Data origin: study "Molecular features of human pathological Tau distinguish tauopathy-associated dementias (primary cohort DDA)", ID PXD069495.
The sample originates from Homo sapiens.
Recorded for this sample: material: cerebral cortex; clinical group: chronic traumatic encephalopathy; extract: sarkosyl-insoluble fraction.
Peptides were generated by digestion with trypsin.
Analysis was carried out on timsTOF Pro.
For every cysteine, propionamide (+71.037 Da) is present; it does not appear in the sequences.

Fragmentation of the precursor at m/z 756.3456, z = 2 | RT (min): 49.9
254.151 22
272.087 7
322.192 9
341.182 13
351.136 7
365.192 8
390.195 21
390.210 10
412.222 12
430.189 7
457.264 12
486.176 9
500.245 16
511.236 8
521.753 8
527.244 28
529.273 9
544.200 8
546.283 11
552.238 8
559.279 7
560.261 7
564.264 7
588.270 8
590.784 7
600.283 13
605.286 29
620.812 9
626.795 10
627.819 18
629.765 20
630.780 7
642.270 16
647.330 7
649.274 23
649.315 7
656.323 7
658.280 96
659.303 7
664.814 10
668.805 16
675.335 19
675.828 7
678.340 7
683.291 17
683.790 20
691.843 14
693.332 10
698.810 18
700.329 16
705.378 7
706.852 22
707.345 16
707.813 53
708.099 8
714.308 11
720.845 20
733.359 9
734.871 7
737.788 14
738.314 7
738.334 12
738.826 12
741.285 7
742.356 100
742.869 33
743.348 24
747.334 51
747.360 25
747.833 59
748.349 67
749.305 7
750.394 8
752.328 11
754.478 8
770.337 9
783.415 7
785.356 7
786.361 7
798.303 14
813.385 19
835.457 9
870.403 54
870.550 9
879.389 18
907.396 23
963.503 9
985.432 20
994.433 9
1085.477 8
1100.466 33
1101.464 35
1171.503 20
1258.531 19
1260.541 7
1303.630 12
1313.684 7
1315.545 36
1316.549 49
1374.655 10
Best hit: PVGSADDGAHSQNEK
ID confidence: 99%
PTMs: none; Calculated mass: 1510.6648 Da; Precursor error: +7.8 ppm; Intensity explained: 55%; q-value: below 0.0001; Measured neutral mass: 1510.677 Da; Order taken from the database: N13-E14
Fragment matches: 390.195 is y3, 605.286 is y5, 742.356 is y6, 813.385 is y7, 870.403 is y8, 985.432 is y9, 1100.466 is y10, 1171.503 is y11, 1258.531 is y12, 629.765 is y12++, 1315.545 is y13, 658.280 is y13++, 707.813 is y14++, 254.151 is b3, 341.182 is b4, 412.222 is b5, 527.244 is b6, 642.270 is b7, 770.337 is b9, 907.396 is b10, 994.433 is b11, 683.291 is b14++, 500.245 is y4-H2O, 588.270 is y5-NH3, 649.274 is y13-H2O++, 698.810 is y14-H2O++, 752.328 is b9-H2O, 747.334 is precursor-H2O++, 747.833 is precursor-NH3++, 683.790 is b14++ isotope, 1101.464 is y10 isotope, 1316.549 is y13 isotope